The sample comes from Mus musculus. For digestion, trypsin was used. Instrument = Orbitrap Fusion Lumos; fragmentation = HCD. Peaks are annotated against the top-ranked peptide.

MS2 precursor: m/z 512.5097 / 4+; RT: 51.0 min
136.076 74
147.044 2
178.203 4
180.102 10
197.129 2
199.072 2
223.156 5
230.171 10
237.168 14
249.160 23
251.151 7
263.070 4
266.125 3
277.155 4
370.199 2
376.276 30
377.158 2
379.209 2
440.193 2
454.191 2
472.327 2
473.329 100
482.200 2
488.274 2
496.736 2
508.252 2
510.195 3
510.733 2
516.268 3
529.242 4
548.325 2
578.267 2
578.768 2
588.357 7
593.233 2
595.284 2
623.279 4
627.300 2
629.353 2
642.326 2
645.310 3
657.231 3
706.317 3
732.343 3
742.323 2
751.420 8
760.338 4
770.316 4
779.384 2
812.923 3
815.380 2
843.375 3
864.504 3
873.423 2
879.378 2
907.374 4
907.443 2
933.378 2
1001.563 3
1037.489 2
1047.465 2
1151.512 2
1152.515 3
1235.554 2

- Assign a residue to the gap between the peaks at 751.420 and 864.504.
  Between the peaks lies a gap of 113.084, matching leucine or isoleucine (L/I), for which the residue mass is 113.084.

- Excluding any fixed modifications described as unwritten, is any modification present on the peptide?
  Yes; oxidation on M3 and a TMT 6/10/11-plex tag on K15.

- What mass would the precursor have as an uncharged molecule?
  2046.010 Da, from (m/z − 1.00728) × 4.

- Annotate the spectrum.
  Imm-Y 136.076 | HL-CO internal 223.156 | intact tag 230.171 | y2^2 237.168 | a2 249.160 | HL internal 251.151 | M[Oxidation]D internal 263.070 | GAH internal 266.125 | b2 277.155 | y1 376.276 | GAHL internal 379.209 | y2 473.329 | parent-NH3^4 508.252 | HIYD internal 529.242 | y3 588.357 | y4 751.420 | y5 864.504 | b8 933.378 | y6 1001.563

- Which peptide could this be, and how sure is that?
  YLM[Oxidation]DEGAHLHIYDPK[TMT6plex]
Confidence: highly likely, 95%